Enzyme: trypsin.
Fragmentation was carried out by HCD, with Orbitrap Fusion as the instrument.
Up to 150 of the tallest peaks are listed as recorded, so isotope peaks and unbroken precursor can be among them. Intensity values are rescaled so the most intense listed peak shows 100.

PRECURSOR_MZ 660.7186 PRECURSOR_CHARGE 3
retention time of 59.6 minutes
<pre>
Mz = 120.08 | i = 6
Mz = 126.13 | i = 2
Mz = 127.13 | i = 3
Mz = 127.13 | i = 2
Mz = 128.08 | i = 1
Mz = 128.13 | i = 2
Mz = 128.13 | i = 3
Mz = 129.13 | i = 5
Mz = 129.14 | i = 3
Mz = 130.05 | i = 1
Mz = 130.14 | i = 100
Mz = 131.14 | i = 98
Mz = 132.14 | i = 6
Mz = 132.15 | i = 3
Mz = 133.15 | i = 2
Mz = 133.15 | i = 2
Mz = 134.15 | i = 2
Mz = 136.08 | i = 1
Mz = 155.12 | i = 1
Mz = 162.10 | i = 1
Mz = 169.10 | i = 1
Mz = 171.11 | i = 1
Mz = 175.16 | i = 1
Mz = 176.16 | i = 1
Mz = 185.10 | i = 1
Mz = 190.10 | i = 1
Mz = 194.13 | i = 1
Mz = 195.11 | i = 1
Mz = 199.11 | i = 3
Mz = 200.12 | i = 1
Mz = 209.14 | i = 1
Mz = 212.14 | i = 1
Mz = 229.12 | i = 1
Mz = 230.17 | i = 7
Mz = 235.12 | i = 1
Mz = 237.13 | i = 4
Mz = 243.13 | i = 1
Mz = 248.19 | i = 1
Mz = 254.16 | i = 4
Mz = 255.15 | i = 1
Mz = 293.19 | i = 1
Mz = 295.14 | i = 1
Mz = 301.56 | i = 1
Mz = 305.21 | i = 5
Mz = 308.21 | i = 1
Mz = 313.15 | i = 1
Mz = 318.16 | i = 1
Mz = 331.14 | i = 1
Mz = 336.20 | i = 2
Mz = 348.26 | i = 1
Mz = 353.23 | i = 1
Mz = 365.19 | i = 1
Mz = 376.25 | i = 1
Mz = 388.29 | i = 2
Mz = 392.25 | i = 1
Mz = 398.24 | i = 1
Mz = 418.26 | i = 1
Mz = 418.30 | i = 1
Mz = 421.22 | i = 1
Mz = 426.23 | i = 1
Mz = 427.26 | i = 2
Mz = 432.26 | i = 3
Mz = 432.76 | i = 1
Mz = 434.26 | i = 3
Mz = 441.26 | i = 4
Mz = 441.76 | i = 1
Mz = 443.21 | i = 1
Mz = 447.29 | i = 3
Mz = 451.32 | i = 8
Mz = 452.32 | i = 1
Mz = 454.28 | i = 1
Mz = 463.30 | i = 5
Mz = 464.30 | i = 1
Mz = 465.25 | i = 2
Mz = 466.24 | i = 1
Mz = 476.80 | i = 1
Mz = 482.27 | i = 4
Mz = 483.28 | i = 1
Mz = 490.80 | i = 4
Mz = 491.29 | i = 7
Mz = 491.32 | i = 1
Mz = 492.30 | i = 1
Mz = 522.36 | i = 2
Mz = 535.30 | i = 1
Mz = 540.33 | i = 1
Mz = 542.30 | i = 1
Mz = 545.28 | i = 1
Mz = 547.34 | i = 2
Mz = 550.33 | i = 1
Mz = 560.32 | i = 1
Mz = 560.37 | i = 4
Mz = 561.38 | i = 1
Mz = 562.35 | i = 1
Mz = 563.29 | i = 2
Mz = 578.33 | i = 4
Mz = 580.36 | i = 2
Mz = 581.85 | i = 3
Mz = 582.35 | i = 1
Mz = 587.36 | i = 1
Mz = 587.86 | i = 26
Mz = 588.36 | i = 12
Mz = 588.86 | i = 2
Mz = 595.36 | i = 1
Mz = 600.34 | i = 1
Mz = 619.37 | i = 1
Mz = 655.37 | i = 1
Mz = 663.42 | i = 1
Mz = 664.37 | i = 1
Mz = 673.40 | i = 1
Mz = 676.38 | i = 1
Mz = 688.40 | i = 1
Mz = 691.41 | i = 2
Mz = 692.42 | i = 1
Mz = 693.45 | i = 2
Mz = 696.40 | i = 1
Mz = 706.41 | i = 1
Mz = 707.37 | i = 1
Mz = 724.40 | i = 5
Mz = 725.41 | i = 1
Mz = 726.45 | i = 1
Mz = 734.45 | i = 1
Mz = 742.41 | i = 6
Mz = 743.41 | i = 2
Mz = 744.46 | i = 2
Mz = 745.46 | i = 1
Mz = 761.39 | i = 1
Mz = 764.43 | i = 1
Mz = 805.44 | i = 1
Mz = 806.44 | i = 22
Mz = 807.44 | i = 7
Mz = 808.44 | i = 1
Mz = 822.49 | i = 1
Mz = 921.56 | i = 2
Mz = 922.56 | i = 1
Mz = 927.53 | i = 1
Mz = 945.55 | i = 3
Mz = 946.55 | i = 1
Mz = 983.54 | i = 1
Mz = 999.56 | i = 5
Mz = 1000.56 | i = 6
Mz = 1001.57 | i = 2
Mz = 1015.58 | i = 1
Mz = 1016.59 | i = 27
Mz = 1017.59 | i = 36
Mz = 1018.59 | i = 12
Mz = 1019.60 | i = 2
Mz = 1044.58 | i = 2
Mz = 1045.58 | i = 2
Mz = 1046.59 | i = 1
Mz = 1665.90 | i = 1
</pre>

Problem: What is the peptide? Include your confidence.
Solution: [+304.2071]-WSLDPRVELEK[+304.2071]
ID confidence: 99%
Other contenders: none

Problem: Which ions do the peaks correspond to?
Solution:
451.32 y1
580.36 y2
693.45 y3
822.49 y4
921.56 y5
587.86 y7(2+)
491.29 b1
578.33 b2
691.41 b3
806.44 b4
562.35 y2-H2O
560.32 b2-H2O
673.40 b3-H2O
463.30 a1
550.33 a2
663.42 a3
353.23 internal PRV
482.27 internal LDPR
595.36 internal PRVEL
724.40 internal PRVELE
305.21 tag ion
126.13 tag reporter
127.13 tag reporter
127.13 tag reporter
128.13 tag reporter
128.13 tag reporter
129.13 tag reporter
129.14 tag reporter
130.14 tag reporter
131.14 tag reporter
132.14 tag reporter
132.15 tag reporter
133.15 tag reporter
133.15 tag reporter
134.15 tag reporter
452.32 y1 isotope
464.30 a1 isotope
483.28 internal LDPR isotope
492.30 b1 isotope
588.36 y7(2+) isotope
588.86 y7(2+) 2nd isotope
692.42 b3 isotope
725.41 internal PRVELE isotope
807.44 b4 isotope
808.44 b4 2nd isotope
922.56 y5 isotope

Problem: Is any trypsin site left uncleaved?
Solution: The chain stayed uncut after R6, which makes 1.

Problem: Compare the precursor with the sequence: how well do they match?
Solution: Calculated m/z 660.7185 implies an error of +0.1 ppm.